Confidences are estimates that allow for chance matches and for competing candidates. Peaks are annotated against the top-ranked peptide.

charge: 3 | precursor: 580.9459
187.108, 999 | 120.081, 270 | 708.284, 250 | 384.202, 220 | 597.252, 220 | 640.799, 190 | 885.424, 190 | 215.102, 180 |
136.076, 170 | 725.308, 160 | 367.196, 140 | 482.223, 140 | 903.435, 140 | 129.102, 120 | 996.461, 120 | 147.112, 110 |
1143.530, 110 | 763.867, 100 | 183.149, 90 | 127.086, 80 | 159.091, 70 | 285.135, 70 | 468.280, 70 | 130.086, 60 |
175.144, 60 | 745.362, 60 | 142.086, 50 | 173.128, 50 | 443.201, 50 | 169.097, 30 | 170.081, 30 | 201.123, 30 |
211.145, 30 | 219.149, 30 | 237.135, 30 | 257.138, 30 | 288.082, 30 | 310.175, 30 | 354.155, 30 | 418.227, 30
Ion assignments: a2 at 187.11, imm F at 120.08, y6-NH3 at 708.28, int(FVH) at 384.20, y5 at 597.25, y11^2+ at 640.80, b8-H2O at 885.42, b2 at 215.10, imm Y at 136.08, y6 at 725.31, y3 at 367.20, y4 at 482.22, b8 at 903.44, y1-H2O at 129.10, y9 at 996.46, y1 at 147.11, y10 at 1143.53, y13^2+ at 763.87, int(HF) at 285.14, y1-NH3 at 130.09, b6 at 745.36, int(HFSA) at 443.20, int(VH) at 237.14, int(HF-CO) at 257.14, int(N[+0.9840]DG) at 288.08, y2 at 310.18, y6-H2O^2+ at 354.16
Match: DVFVHFSAIQN[+0.9840]DGYK - near certain, 99%
PTMs: deamidation on N11
Molecular formula: C80H113N19O25
Calculated monoisotopic mass: 1739.8155 Da
Intensity explained: 87%
Bonds covered: 11 of 14
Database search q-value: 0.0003
Neutral mass: 1739.816 Da

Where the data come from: Digestion protease: trypsin. Data acquired on Q Exactive.